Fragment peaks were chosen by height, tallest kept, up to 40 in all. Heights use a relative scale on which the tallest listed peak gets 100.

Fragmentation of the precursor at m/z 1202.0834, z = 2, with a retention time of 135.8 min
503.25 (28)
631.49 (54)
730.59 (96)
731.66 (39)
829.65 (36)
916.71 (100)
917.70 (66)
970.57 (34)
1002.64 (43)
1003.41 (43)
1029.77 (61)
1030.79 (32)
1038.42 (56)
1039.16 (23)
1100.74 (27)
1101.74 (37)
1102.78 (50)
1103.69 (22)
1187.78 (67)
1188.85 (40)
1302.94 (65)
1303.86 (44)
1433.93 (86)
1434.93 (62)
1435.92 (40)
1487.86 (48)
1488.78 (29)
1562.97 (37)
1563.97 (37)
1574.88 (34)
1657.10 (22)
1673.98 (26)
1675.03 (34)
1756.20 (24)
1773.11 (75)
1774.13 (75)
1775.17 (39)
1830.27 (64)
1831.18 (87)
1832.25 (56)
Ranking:
1. AQEAC[Propionamide]GPLEMDSALSVVQNLEK | 85%
2. none of these | 15%
Modified residues: propionamide on C5
Chemical formula: C100H167N27O37S2
Theoretical neutral mass: 2402.1458 Da
Precursor mass error: +2.7 ppm
Cleavages seen: 14 of 21
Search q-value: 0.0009
Source protein: Talin-1 (TLN1, Q9Y490)
Protein's organism: Homo sapiens
Order not fixed by the main ion series: A1-Q2, P7-L8, V17-K22
What each peak is: 631.49 -> y5 or b6 | 730.59 -> y6 | 731.66 -> y6 isotope | 829.65 -> y7 | 916.71 -> y8 | 917.70 -> y8 isotope | 970.57 -> b9 | 1002.64 -> y18 2+ | 1029.77 -> y9 | 1030.79 -> y9 isotope | 1038.42 -> y19 2+ | 1100.74 -> y10 | 1101.74 -> b10 | 1102.78 -> y20 2+ | 1187.78 -> y11 | 1188.85 -> y11 isotope | 1302.94 -> y12 | 1303.86 -> y12 isotope | 1433.93 -> y13 | 1434.93 -> y13 isotope | 1487.86 -> b14 | 1488.78 -> b14 isotope | 1562.97 -> y14 | 1563.97 -> y14 isotope | 1574.88 -> b15 | 1673.98 -> b16 | 1773.11 -> y16 | 1774.13 -> y16 isotope | 1830.27 -> y17 | 1831.18 -> y17 isotope

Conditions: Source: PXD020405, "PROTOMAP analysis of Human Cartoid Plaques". The sample was sourced from Homo sapiens. Sample details: material: carotid atherosclerotic plaque tissue; clinical group: carotid atherosclerosis; method: SDS-PAGE in-gel tryptic digest, label-free LC-MS/MS; fraction: gel band 2. Enzyme used for proteolysis: trypsin. Peptide fragmentation: CID. The fragment scans are low resolution (about ±0.5 m/z).